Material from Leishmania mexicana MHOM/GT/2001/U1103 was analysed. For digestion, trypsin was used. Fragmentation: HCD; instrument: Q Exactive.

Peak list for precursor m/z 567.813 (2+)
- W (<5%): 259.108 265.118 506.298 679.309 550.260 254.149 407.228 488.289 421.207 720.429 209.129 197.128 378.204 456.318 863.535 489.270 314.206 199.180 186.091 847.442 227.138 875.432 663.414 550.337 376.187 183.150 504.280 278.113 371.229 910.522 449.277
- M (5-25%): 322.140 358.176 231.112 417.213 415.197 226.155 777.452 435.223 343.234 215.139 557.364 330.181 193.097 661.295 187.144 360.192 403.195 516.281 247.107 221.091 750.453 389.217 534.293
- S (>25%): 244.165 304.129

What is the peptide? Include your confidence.
(-17.03)-QFVGYTLVPK
How sure: very strong, 99%

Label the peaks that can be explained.
244.165: y2; 343.234: y3; 456.318: y4; 557.364: y5; 720.429: y6; 777.452: y7; 259.108: b2; 358.176: b3; 415.197: b4; 679.309: b6; 226.155: y2-H2O; 227.138: y2-NH3; 661.295: b6-H2O; 231.112: a2; 330.181: a3; 187.144: int TL-CO; 193.097: int GY-CO; 197.128: int VP; 215.139: int TL; 221.091: int GY; 247.107: int YT-H2O; 265.118: int YT; 304.129: int GYT-H2O; 314.206: int TLV; 322.140: int GYT; 360.192: int YTL-H2O; 378.204: int YTL; 421.207: int VGYT; 435.223: int GYTL